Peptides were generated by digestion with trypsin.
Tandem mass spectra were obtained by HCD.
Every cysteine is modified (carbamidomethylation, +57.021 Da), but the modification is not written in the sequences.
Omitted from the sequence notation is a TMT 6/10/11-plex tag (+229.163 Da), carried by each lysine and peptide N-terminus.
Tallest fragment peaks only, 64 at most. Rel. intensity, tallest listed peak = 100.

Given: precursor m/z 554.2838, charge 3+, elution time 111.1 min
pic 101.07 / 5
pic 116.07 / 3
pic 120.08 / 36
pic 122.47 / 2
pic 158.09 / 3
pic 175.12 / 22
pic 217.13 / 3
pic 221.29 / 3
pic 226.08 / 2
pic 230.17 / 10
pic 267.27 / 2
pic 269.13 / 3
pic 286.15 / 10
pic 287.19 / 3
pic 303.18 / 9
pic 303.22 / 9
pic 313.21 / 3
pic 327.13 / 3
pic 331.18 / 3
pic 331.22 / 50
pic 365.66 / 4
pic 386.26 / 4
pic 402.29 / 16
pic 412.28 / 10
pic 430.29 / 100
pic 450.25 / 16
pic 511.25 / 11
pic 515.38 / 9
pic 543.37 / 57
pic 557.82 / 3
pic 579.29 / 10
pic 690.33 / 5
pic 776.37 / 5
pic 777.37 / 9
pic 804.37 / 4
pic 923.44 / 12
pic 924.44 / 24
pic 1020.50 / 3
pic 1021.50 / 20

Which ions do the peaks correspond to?
175.12 = y1; 303.18 = y2; 450.25 = y3; 579.29 = y4; 331.22 = b1; 430.29 = b2; 543.37 = b3; 158.09 = y1-NH3; 286.15 = y2-NH3; 690.33 = y5-NH3; 776.37 = y6-H3PO4; 923.44 = y7-H3PO4; 1020.50 = y8-H3PO4; 412.28 = b2-H2O; 303.22 = a1; 402.29 = a2; 515.38 = a3; 101.07 = Imm-Q; 120.08 = Imm-F; 230.17 = cleaved tag

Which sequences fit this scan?
TVLPFS[Phospho]QEFQR (prob. 99%)

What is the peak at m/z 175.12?
The peak at m/z 175.12 belongs to y1, i.e. the last residue (R), charge 1+.

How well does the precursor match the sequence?
m/z calculated: 554.2814. Resulting error: +4.3 ppm.

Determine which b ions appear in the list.
b1, b2 and b3.

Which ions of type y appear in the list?
y1, y2, y3 and y4.